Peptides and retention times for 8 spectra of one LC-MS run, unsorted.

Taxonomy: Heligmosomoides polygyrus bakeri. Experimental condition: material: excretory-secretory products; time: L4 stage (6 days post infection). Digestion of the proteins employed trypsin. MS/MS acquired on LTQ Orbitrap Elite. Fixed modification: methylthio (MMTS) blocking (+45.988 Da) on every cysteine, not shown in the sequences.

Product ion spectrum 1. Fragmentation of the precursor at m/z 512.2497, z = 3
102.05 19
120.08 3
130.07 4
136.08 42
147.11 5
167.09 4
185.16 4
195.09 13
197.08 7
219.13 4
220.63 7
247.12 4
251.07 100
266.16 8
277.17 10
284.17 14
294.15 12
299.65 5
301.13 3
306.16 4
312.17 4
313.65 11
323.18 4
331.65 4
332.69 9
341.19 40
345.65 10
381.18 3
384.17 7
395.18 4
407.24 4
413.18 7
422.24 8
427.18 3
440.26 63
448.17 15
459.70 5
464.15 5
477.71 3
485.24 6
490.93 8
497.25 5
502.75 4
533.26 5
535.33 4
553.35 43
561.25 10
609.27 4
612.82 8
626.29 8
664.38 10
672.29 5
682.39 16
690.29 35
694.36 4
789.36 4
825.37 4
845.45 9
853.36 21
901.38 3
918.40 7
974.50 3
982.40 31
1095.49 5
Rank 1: M[Oxidation]YHIEYEIVGHK
Match probability: 99%
Annotation: 102.05 (E immonium), 136.08 (Y immonium), 220.63 (y4 2+), 266.16 (y2-H2O), 277.17 (y5 2+), 294.15 (int(VGH)), 301.13 (int(YH)), 323.18 (y3-H2O), 332.69 (y6-H2O 2+), 341.19 (y3), 345.65 (b5 2+), 384.17 (b3-CH4SO), 407.24 (int(IVGH)), 427.18 (b6 2+), 440.26 (y4), 448.17 (b3), 497.25 (b4-CH4SO), 533.26 (a4), 553.35 (y5), 561.25 (b4), 612.82 (y10 2+), 626.29 (b10 2+), 664.38 (y6-H2O), 682.39 (y6), 690.29 (b5), 694.36 (y11 2+), 789.36 (b6-CH4SO), 825.37 (a6), 845.45 (y7), 853.36 (b6), 918.40 (b7-CH4SO), 974.50 (y8), 982.40 (b7), 1095.49 (b8)
RT (min): 75.6

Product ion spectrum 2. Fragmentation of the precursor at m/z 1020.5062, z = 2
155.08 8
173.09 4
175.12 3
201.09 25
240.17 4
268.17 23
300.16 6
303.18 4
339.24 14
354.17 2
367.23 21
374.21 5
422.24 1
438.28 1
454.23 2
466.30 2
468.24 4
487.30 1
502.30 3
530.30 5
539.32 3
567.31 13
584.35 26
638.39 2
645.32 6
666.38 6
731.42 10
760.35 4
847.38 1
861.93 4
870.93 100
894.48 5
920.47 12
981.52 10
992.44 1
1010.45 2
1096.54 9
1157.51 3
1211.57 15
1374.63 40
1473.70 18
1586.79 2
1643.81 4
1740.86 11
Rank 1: AEVPGLVYDDSYFPLAQR
Match probability: 99%
Annotation: 155.08 (int(PG)), 173.09 (a2), 175.12 (y1), 201.09 (b2), 268.17 (int(PGL)), 300.16 (b3), 303.18 (y2), 367.23 (int(VPGL)), 374.21 (y3), 454.23 (b5), 487.30 (y4), 530.30 (int(PGLVY)), 539.32 (a6), 567.31 (b6), 584.35 (y5), 638.39 (a7), 645.32 (int(PGLVYD)), 666.38 (b7), 731.42 (y6), 861.93 (y15-H2O 2+), 870.93 (y15 2+), 894.48 (y7), 920.47 (y16 2+), 981.52 (y8), 1096.54 (y9), 1211.57 (y10), 1374.63 (y11), 1473.70 (y12), 1586.79 (y13), 1643.81 (y14), 1740.86 (y15)
RT (min): 130.5

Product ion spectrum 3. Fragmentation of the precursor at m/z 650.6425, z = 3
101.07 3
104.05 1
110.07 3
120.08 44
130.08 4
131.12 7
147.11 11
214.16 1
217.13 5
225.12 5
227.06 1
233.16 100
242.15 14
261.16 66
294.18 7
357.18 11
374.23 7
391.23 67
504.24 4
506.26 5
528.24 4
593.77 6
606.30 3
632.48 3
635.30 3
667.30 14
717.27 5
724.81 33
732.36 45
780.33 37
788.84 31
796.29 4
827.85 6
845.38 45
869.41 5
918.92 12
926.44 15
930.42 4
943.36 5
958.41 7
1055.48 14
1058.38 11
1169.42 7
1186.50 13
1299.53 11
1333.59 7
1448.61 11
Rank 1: LFLQDFMEGHPEDPFK
Match probability: 99%
Annotation: 101.07 (Q immonium), 104.05 (M immonium), 110.07 (H immonium), 120.08 (F immonium), 147.11 (y1), 214.16 (int(LQ-CO)), 233.16 (a2), 242.15 (int(LQ)), 261.16 (b2), 294.18 (y2), 357.18 (int(LQD)), 391.23 (y3), 506.26 (y4), 528.24 (y9 2+), 593.77 (y10 2+), 635.30 (y5), 667.30 (y11 2+), 724.81 (y12 2+), 732.36 (y6), 788.84 (y13 2+), 845.38 (y14 2+), 869.41 (y7), 918.92 (y15 2+), 926.44 (y8), 1055.48 (y9), 1333.59 (y11), 1448.61 (y12)
RT (min): 138.4

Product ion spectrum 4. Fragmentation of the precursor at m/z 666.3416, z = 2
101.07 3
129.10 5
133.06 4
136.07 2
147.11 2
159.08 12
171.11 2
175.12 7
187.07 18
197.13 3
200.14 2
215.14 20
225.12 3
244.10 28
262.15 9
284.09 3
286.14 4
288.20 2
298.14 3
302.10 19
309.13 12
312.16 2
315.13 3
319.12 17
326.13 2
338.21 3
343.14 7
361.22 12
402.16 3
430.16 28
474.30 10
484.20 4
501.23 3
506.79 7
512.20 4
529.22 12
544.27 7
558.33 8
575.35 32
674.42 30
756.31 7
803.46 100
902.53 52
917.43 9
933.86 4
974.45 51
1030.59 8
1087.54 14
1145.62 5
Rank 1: DADQVEVTIVSR
Match probability: 99%
Annotation: 101.07 (Q immonium), 159.08 (a2), 175.12 (y1), 187.07 (b2), 197.13 (int(TI-H2O)), 215.14 (int(TI)), 262.15 (y2), 284.09 (b3-H2O), 302.10 (b3), 315.13 (int(ADQ)), 361.22 (y3), 402.16 (a4), 430.16 (b4), 474.30 (y4), 501.23 (a5), 506.79 (y9-H2O 2+), 512.20 (b5-NH3), 529.22 (b5), 575.35 (y5), 674.42 (y6), 803.46 (y7), 902.53 (y8), 1030.59 (y9), 1145.62 (y10)
RT (min): 77.5

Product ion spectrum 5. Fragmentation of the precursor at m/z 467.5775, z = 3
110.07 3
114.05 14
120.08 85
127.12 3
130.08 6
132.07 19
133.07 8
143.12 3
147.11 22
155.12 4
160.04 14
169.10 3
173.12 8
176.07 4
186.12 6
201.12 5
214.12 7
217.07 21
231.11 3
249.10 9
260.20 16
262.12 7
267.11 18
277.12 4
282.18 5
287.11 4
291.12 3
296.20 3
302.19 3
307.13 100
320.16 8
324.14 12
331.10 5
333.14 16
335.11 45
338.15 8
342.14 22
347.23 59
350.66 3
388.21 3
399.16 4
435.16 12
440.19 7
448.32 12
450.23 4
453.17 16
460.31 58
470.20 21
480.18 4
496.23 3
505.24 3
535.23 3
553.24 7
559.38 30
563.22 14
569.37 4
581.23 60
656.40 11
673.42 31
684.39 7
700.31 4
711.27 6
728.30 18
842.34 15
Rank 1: EHADQFNVISLK
Match probability: 99%
Annotation: 110.07 (H immonium), 120.08 (F immonium), 147.11 (y1), 186.12 (int(NV-CO)), 201.12 (int(IS)), 214.12 (int(NV)), 249.10 (b2-H2O), 260.20 (y2), 262.12 (int(FN)), 267.11 (b2), 291.12 (b5 2+), 338.15 (b3), 347.23 (y3), 435.16 (b4-H2O), 453.17 (b4), 460.31 (y4), 553.24 (a5), 559.38 (y5), 563.22 (b5-H2O), 581.23 (b5), 656.40 (y6-NH3), 673.42 (y6), 700.31 (a6), 711.27 (b6-NH3), 728.30 (b6), 842.34 (b7)
RT (min): 87.9

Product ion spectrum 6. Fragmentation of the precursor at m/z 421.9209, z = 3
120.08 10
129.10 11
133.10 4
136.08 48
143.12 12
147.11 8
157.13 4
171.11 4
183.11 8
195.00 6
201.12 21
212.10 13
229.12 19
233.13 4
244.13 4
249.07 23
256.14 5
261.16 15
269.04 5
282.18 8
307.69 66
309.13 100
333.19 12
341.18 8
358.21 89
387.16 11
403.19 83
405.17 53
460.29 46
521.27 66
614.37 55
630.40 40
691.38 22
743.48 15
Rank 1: KFIALGIYPNK
Match probability: 99%
Annotation: 120.08 (F immonium), 129.10 (y1-H2O), 136.08 (Y immonium), 143.12 (int(LG-CO)), 147.11 (y1), 171.11 (int(LG)), 212.10 (int(PN)), 244.13 (y2-NH3), 261.16 (y2), 341.18 (y3-NH3), 358.21 (y3), 460.29 (b4), 521.27 (y4), 630.40 (b6), 691.38 (y6), 743.48 (b7)
RT (min): 91.0

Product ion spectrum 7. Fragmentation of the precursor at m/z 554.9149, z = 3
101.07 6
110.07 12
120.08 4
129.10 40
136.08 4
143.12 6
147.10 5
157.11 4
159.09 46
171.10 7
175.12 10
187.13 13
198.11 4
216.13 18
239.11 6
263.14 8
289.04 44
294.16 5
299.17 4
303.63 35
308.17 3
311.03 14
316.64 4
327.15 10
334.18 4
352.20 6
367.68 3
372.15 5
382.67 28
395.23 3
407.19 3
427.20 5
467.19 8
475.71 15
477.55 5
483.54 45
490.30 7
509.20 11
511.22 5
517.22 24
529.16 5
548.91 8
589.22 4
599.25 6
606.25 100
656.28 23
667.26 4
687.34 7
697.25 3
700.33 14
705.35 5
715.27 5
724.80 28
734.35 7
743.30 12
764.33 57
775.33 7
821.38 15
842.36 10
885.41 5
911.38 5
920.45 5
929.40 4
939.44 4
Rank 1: LTHNCQVSKPGCQR
Match probability: 99%
Annotation: 101.07 (Q immonium), 110.07 (H immonium), 157.11 (y1-H2O), 175.12 (y1), 303.63 (y5 2+), 334.18 (b3-H2O), 352.20 (b3), 367.68 (y6 2+), 372.15 (b6 2+), 483.54 (y12 3+), 509.20 (y4), 517.22 (y13 3+), 529.16 (int(HNCQ)), 548.91 (prec-H2O 3+), 589.22 (y5-NH3), 599.25 (y10 2+), 606.25 (y5), 656.28 (y11 2+), 724.80 (y12 2+), 734.35 (y6), 743.30 (b6), 775.33 (y13 2+), 821.38 (y7), 842.36 (b7), 911.38 (b8-H2O), 920.45 (y8), 929.40 (b8)
RT (min): 48.8

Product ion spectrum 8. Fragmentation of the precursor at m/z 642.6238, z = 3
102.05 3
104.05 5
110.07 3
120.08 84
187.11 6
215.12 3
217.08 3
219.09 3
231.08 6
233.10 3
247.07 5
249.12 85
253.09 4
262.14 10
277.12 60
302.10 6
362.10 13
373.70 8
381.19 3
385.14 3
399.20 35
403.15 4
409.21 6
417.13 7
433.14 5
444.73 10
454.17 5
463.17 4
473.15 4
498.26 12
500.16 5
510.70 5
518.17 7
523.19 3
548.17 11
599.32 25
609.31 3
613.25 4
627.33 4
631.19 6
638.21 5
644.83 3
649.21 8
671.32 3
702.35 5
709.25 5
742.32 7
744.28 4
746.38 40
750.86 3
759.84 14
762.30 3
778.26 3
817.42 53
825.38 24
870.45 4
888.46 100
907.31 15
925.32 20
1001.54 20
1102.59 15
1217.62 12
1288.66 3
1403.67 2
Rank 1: FEMDDADTIAAFTVHDK
Match probability: 99%
Annotation: 102.05 (E immonium), 104.05 (M immonium), 110.07 (H immonium), 120.08 (F immonium), 217.08 (int(DT)), 247.07 (int(MD)), 249.12 (a2), 253.09 (int(HD)), 262.14 (y2), 277.12 (b2), 362.10 (int(MDD)), 373.70 (y6 2+), 381.19 (y3-H2O), 399.20 (y3), 403.15 (int(DADT)), 409.21 (y7 2+), 417.13 (int(DDAD)), 433.14 (int(MDDA)), 444.73 (y8 2+), 498.26 (y4), 523.19 (b4), 599.32 (y5), 609.31 (y11 2+), 638.21 (b5), 644.83 (y12 2+), 709.25 (b6), 746.38 (y6), 750.86 (y14-H2O 2+), 817.42 (y7), 825.38 (y15 2+), 870.45 (y8-H2O), 888.46 (y8), 907.31 (b8-H2O), 925.32 (b8), 1001.54 (y9), 1102.59 (y10), 1217.62 (y11), 1288.66 (y12), 1403.67 (y13)
RT (min): 109.9